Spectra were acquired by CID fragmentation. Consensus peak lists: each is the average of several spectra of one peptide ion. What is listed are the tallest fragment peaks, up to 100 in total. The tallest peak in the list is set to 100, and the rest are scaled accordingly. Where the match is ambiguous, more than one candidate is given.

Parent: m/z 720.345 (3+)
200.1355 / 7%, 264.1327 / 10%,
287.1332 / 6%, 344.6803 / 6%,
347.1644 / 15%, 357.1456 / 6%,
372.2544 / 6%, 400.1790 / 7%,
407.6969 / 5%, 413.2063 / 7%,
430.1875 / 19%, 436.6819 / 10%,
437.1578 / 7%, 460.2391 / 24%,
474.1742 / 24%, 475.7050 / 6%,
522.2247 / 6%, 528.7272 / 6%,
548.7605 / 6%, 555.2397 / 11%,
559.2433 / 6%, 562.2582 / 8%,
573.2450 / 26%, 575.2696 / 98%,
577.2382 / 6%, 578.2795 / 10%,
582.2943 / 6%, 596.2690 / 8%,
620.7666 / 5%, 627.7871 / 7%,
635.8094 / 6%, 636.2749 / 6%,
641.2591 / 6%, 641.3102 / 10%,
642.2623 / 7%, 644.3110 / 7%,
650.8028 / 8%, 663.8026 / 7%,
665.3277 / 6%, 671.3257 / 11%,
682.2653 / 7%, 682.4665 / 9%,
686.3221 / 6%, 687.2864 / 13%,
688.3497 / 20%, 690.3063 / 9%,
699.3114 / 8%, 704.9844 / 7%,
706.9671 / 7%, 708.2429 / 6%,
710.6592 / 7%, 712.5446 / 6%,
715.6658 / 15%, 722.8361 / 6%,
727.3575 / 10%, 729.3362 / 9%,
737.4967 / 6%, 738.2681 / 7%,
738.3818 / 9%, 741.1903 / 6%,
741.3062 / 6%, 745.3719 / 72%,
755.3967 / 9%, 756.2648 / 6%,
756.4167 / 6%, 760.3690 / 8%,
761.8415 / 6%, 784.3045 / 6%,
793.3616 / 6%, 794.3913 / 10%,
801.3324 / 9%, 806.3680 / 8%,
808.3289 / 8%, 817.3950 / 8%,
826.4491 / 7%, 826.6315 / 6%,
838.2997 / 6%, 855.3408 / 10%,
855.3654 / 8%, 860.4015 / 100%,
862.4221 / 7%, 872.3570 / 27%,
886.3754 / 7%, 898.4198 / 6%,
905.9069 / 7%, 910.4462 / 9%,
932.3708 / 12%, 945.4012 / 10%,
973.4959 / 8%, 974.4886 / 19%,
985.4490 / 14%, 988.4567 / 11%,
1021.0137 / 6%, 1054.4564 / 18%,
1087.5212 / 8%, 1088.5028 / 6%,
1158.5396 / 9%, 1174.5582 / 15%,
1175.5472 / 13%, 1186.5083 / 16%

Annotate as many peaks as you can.
347.1644 is y3 +DGR, 460.2391 is y4 +L, 575.2696 is y5 +D, 688.3497 is y6 +I, 344.6803 is y6(2+), 745.3719 is y7 +G, 860.4015 is y8 +D, 973.4959 is y9 +L, 1087.5212 is y10 +N, 1174.5582 is y11 +S, 644.3110 is y12(2+) +I, 474.1742 is b5, 573.2450 is b6 +V, 687.2864 is b7 +N, 801.3324 is b8 +N, 872.3570 is b9 +A, 985.4490 is b10 +I, 1186.5083 is b12 +SN, 671.3257 is y6-17, 727.3575 is y7-18, 635.8094 is y12-17(2+), 555.2397 is b6-18, 784.3045 is b8-17, 855.3408 is b9-17, 1054.4564 is b11-18, 400.1790 is internal NLDG, 413.2063 is internal NNAI, 430.1875 is internal SNLD, 1175.5472 is y11 M+1

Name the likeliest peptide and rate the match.
GSAEEVNNAISNLDGIDLDGR
Estimated confidence: confident, 99%
Next best: none in contention

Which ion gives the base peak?
m/z 860.4015 is identified as y8, representing the last 8 residues (DGIDLDGR), charge 1+.

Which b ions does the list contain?
b5, b6, b7, b8, b9, b10 and b12.

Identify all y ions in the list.
y3, y4, y5, y6, y7, y8, y9, y10, y11 and y12.

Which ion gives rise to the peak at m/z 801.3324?
The identity of the m/z 801.3324 peak is b8: the first 8 residues (GSAEEVNN), charge 1+.